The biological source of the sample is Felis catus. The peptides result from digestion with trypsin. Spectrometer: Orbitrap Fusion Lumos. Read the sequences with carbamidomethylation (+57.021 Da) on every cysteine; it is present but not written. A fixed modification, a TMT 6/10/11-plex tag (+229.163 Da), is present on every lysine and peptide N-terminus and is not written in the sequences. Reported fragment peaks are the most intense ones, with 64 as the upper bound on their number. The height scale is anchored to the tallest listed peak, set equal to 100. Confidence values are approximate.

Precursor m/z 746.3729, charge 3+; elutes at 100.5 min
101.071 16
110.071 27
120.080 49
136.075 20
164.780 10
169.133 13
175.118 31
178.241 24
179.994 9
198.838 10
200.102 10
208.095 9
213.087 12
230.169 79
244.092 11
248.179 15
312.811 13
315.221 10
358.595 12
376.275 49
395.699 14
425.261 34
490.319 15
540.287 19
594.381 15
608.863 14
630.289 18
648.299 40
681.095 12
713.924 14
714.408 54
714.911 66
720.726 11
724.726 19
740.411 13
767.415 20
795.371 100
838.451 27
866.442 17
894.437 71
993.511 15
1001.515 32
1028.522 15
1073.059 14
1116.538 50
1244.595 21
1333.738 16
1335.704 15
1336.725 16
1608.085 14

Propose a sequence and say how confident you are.
SEDSFVVQDYAQVDHIR
How sure: high, 99%

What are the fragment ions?
y(1) 175.118; y(3) 425.261; y(4) 540.287; y(6) 767.415; y(7) 838.451; y(8) 1001.515; y(9) 1116.538; y(10) 1244.595; b(4) 648.299; b(5) 795.371; b(6) 894.437; b(7) 993.511; b(4)-H2O 630.289; a(6) 866.442; int AQ 200.102; int QD 244.092; Q immonium 101.071; H immonium 110.071; F immonium 120.080; Y immonium 136.075; intact tag 230.169

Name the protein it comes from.
Rho guanine nucleotide exchange factor 16 (ARHGEF16, A0ABI7YJK4), residues 666 to 682.

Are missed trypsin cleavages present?
None present.

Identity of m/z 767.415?
The signal at m/z 767.415 is annotated y(6): the last 6 residues (QVDHIR), charge 1+.

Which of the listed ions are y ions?
y1, y3, y4, y6, y7, y8, y9 and y10.